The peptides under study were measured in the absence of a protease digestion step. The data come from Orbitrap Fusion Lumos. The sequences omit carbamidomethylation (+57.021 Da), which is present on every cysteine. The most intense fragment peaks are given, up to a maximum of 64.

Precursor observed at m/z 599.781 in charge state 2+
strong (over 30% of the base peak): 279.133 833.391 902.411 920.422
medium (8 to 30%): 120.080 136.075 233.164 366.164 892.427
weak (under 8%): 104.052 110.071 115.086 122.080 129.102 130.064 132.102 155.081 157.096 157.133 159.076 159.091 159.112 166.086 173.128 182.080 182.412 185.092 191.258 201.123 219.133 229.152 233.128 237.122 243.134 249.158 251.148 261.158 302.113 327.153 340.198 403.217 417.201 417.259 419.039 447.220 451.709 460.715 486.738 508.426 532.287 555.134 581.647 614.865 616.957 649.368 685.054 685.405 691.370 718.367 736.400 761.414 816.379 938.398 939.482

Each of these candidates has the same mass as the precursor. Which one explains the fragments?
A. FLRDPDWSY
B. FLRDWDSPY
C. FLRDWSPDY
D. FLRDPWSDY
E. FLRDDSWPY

The answer is B. b and y ions matched: 5 for A, 12 for B, 6 for C, 5 for D and 8 for E.

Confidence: almost certain, 99%
Peak annotations:
120.080,immonium F
136.075,immonium Y
157.096,internal SP-CO
159.091,immonium W
182.080,y1
185.092,internal SP
233.164,a2
261.158,b2
279.133,y2
302.113,internal DW
366.164,y3
417.201,b6++
417.259,b3
451.709,b7-H2O++
460.715,b7++
532.287,b4
718.367,b5
833.391,b6
892.427,a7
902.411,b7-H2O
920.422,b7
938.398,y7